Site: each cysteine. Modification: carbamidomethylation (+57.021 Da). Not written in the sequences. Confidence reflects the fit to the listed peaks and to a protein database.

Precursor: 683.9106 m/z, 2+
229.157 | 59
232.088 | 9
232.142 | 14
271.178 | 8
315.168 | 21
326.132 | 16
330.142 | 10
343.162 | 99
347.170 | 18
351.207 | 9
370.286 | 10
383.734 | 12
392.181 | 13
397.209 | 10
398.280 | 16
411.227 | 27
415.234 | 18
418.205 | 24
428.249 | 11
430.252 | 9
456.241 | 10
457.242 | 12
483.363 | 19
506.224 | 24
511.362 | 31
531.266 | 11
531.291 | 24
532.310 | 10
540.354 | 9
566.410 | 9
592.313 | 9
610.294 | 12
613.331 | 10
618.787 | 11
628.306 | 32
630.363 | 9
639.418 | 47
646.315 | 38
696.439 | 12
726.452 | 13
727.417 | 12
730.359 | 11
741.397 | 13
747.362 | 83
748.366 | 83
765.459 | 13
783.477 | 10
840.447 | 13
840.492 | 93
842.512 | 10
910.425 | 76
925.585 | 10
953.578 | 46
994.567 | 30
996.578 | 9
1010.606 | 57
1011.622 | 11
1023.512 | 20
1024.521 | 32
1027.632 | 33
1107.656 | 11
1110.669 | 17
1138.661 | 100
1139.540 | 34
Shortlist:
#1 KVAVLGASGGIGQPL	99%
Modifications: none | Monoisotopic mass: 1365.7980 Da | Precursor mass error: +6.3 ppm | Matched intensity: 35% | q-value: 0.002 | Specificity: one end was not made by the enzyme
Labelled peaks:
- 229.157: y2
- 398.280: b4
- 511.362: b5
- 639.418: b7
- 726.452: b8
- 783.477: b9
- 840.492: b10
- 953.578: b11
- 1010.606: b12
- 1138.661: b13
- 397.209: y4-NH3
- 765.459: b9-H2O
- 383.734: b9-NH3++
- 925.585: a11
- 1110.669: a13
- 315.168: internal SGGI

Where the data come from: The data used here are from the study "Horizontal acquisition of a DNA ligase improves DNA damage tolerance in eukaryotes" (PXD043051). The sample was prepared from Adineta vaga. The sample: material: whole animal soluble protein extract. The enzyme used for digestion was trypsin. Data were collected on timsTOF Pro.